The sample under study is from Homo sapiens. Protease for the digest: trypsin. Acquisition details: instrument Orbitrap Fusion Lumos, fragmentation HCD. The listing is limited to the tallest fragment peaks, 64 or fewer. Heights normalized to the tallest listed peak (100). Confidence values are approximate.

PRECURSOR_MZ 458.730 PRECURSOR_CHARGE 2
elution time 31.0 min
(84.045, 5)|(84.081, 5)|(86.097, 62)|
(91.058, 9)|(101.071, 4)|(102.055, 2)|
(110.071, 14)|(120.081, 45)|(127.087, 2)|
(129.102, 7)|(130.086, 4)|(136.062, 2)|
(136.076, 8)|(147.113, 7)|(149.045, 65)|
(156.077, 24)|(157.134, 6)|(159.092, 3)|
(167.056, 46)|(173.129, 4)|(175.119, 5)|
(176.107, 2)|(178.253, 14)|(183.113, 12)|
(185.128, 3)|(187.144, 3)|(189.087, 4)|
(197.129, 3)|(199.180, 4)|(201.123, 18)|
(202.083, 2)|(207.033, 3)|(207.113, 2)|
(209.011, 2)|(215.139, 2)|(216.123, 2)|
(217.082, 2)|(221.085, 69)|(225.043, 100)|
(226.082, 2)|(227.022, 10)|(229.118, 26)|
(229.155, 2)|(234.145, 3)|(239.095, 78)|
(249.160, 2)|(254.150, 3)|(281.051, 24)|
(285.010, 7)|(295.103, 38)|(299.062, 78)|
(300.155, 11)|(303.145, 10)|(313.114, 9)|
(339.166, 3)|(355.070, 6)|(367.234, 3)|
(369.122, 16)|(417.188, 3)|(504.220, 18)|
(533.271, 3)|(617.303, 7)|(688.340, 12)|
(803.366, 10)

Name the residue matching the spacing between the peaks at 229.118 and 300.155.
The observed gap, 71.037, agrees with the residue mass of alanine (A), 71.037.

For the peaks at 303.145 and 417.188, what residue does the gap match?
It works out to 114.043, which fits asparagine (N) (residue mass 114.043).

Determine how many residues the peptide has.
A total of 8 residues.

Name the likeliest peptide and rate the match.
1. LDALSNFH: 99%

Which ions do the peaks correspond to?
86.097	Imm-L/I
110.071	Imm-H
120.081	Imm-F
156.077	y_1+
201.123	a_2+
229.118	b_2+
300.155	b_3+
303.145	y_2+
417.188	y_3+
504.220	y_4+
617.303	y_5+
688.340	y_6+
803.366	y_7+

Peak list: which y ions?
y1, y2, y3, y4, y5, y6 and y7.

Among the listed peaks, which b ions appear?
b2 and b3.

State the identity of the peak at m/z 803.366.
m/z 803.366: y_7+, the last 7 residues (DALSNFH), charge 1+.

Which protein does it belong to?
U3 small nucleolar ribonucleoprotein protein MPP10 (MPHOSPH10, O00566), residues 507 to 514.